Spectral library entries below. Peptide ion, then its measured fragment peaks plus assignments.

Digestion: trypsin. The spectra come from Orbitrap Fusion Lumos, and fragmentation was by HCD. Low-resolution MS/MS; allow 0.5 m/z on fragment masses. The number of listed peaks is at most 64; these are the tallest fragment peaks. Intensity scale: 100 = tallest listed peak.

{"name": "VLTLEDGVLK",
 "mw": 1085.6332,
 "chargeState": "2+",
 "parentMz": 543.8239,
 "mz": [185.16, 186.16, 187.16, 197.18, 213.18, 214.24, 215.18, 243.15, 260.23, 272.16, 296.29, 314.24, 355.14, 359.27, 381.39, 383.26, 385.24, 387.19, 401.20, 409.37, 416.32, 417.34, 428.60, 429.29, 437.93, 441.46, 442.56, 485.52, 486.39, 492.48, 498.34, 513.36, 514.32, 516.27, 526.26, 531.38, 532.34, 535.02, 587.38, 590.36, 597.39, 615.37, 642.41, 660.41, 661.45, 703.47, 710.47, 728.46, 773.51, 774.48, 809.49, 830.45, 856.53, 857.50, 873.60, 874.56, 875.53, 876.57, 884.48, 885.50, 969.64, 970.58, 987.62, 988.58],
 "height": [44, 5, 18, 2, 20, 2, 7, 1, 6, 3, 4, 5, 1, 1, 2, 1, 2, 2, 2, 2, 10, 2, 1, 1, 2, 1, 1, 11, 2, 5, 2, 1, 2, 2, 2, 8, 2, 20, 3, 2, 4, 5, 3, 27, 8, 4, 3, 3, 25, 9, 2, 2, 3, 1, 16, 100, 44, 3, 5, 3, 3, 2, 11, 7],
 "label": ["a2", "", "", "", "b2", "", "", "", "y2", "", "b3-H2O", "b3", "", "y3", "", "", "", "", "", "", "y4", "y4 iso1", "", "", "y8^2+", "", "", "y9-H2O^2+", "", "", "", "", "y5-NH3", "", "", "y5", "y5 iso1", "precursor-H2O^2+", "", "", "", "", "y6-H2O", "y6", "y6 iso1", "", "b7-H2O", "b7", "y7", "y7 iso1", "b8-H2O", "", "y8-H2O", "", "", "y8", "y8 iso1", "", "", "", "y9-H2O", "", "y9", "y9 iso1"]}
Assignment confidence: very strong